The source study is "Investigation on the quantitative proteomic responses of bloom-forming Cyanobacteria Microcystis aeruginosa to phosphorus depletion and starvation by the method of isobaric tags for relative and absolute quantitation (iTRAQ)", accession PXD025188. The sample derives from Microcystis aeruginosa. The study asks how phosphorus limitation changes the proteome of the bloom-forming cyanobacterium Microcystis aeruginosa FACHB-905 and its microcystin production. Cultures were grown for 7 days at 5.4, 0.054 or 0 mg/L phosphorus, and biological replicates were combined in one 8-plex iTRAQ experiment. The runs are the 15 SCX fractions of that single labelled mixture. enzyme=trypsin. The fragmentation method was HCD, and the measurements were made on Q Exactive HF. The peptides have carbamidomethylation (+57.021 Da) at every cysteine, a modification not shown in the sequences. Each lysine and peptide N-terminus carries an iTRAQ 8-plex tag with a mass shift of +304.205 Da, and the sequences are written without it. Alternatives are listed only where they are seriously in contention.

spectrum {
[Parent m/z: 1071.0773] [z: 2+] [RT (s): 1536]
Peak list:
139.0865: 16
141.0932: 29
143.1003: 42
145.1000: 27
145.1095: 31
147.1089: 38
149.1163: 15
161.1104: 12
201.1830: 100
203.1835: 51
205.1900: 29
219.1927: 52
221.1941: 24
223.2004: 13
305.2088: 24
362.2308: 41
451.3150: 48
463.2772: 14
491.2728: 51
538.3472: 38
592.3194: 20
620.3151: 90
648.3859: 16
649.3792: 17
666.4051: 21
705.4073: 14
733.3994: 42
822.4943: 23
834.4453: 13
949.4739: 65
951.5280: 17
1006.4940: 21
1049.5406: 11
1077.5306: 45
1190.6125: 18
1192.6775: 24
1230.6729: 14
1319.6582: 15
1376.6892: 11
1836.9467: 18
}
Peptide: GEEITDGAIEGVQSK 99%
Formula: C77[13C]14H153N23[15N]2O33
Calculated monoisotopic mass: 2140.1473 Da
Precursor mass error: -3.4 ppm
Cleavages seen: 14 of 14
Protein's organism: Microcystis aeruginosa
Peak annotations:
620.3151	b3
949.4739	b6
491.2728	b2
451.3150	y1
1077.5306	b8
733.3994	b4
362.2308	b1
538.3472	y2
305.2088	cleaved tag
1192.6775	y9
822.4943	y5
1006.4940	b7
666.4051	y3
592.3194	a3
1190.6125	b9
951.5280	y6
649.3792	y3-NH3
1319.6582	b10
463.2772	a2
705.4073	a4
834.4453	b5
1376.6892	b11
1049.5406	a8